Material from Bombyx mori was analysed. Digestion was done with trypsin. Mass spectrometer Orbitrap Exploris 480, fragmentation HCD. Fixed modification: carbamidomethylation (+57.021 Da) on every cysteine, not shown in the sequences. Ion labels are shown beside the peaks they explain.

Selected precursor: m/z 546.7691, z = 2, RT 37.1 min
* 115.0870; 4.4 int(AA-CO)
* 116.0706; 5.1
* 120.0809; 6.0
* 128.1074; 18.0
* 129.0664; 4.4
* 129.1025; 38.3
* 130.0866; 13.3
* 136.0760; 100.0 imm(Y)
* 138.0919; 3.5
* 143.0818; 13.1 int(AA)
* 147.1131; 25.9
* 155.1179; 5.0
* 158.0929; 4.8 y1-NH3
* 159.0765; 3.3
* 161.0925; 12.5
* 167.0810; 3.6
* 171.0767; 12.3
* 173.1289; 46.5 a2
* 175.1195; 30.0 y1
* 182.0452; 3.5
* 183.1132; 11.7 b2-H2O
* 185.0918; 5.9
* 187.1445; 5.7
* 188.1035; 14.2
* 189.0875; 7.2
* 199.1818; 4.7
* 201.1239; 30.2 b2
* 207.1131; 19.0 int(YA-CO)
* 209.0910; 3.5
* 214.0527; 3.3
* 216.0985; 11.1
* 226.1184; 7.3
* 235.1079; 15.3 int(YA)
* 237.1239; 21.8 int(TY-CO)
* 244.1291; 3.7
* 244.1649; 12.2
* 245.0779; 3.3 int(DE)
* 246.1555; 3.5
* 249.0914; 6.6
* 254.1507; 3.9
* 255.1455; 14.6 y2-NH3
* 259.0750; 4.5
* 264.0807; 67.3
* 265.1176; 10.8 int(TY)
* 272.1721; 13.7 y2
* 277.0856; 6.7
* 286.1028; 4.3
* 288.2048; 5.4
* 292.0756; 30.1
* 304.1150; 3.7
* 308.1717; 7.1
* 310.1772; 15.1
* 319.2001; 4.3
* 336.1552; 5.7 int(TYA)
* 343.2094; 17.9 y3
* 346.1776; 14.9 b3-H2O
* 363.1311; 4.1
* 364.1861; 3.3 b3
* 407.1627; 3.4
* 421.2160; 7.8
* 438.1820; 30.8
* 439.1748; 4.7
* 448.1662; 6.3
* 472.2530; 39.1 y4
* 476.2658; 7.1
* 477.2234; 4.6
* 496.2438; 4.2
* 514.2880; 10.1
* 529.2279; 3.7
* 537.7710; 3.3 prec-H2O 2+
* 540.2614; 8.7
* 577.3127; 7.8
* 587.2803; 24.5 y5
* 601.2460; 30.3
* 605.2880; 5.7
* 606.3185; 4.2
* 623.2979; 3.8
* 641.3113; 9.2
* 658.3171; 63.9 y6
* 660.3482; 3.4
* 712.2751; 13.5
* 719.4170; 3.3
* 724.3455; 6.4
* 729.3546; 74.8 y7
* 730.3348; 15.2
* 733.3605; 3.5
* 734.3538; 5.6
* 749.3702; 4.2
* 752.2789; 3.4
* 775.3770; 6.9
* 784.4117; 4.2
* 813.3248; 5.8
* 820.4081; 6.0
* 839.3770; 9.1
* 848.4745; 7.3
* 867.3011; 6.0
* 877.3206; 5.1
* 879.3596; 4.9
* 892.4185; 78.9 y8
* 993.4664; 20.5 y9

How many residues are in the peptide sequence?
The peptide has 10 residues.

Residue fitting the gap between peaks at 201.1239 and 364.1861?
With a residue mass of 163.0633, tyrosine (Y) matches the gap of 163.0622.

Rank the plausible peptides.
VTYAADEAPR
Probability: 0.99

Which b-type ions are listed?
b2 and b3.

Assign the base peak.
That peak, m/z 136.0760, is imm(Y): the immonium ion of tyrosine.